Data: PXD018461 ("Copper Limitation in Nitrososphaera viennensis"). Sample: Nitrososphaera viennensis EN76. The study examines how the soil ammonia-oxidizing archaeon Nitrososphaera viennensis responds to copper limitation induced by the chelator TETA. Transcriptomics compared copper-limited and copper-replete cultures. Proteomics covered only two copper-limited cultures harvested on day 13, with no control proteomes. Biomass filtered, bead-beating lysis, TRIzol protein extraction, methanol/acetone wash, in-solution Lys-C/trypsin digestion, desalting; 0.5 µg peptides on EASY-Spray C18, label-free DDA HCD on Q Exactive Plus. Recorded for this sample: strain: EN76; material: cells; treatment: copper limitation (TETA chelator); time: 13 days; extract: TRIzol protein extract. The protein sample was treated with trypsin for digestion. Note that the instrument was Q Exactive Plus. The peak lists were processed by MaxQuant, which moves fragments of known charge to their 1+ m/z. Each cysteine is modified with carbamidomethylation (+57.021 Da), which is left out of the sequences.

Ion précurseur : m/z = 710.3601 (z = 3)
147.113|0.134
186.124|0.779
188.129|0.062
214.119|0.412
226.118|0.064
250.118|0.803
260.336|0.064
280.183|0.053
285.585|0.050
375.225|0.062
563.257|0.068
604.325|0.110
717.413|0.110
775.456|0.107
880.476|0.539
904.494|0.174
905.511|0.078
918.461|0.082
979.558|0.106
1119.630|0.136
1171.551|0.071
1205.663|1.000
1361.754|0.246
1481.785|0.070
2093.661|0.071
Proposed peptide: NYQNKPQNYVYITQVEK
Estimated confidence: very likely
Modified residues: none
Mass error: -0.2 ppm
Matched intensity: 37%
Bond coverage: 7 of 16
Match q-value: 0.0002
Residues the ladder does not order: N1-K5, P6-Y9, T13-Q14, V15-E16
Matched peaks:
mz,ion
147.11,y1
250.12,a2
375.23,y3
604.33,y5
717.41,y6
880.48,y7
918.46,b15-H2O^2+
979.56,y8
1481.79,y12